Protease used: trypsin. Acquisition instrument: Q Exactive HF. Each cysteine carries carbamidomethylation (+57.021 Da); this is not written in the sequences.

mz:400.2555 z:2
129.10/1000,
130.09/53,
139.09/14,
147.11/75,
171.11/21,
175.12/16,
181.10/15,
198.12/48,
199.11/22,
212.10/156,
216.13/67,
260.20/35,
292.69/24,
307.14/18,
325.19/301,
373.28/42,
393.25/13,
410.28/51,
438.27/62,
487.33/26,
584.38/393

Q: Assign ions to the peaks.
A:
m/z 129.10: y1-H2O
m/z 130.09: y1-NH3
m/z 147.11: y1
m/z 198.12: b2-H2O
m/z 199.11: b2-NH3
m/z 216.13: b2
m/z 260.20: y2
m/z 292.69: y5^2
m/z 325.19: PNL internal
m/z 373.28: y3
m/z 438.27: PNLL internal
m/z 487.33: y4
m/z 584.38: y5

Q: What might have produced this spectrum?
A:
1) SKPNLLK: 99%

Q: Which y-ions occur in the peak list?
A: y1, y2, y3, y4 and y5.

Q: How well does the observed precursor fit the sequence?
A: The mass error is +0.1 ppm, as the calculated m/z is 400.2554.

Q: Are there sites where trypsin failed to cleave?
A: No site was missed.